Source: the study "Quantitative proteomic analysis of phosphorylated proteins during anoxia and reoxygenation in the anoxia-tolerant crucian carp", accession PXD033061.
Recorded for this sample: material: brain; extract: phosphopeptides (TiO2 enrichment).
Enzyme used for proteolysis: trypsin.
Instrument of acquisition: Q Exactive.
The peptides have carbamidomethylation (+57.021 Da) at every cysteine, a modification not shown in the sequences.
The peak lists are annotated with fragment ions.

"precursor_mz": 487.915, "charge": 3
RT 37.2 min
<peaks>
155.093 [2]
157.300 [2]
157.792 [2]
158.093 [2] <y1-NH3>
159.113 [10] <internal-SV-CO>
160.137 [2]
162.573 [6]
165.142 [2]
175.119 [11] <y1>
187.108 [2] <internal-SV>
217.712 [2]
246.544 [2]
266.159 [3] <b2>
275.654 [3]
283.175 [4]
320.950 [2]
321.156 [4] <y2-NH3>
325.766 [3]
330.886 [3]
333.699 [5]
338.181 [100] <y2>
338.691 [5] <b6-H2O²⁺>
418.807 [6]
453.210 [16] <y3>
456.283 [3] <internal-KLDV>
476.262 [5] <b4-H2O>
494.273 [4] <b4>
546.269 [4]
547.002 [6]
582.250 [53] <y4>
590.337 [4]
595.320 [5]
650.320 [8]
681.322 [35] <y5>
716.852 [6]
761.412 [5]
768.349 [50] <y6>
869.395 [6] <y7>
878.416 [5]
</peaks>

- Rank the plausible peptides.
  HKLDVTSVEDYR [0.99]

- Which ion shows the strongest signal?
  The peak at m/z 338.181 belongs to y2, i.e. the last 2 residues (YR), charge 1+.

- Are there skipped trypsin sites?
  The missed-cleavage count is 1, with no cut after K2.

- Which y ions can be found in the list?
  y1, y2, y3, y4, y5, y6 and y7.

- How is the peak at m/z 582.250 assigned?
  The peak at m/z 582.250 is assigned to y4, which represents the last 4 residues (EDYR), charge 1+.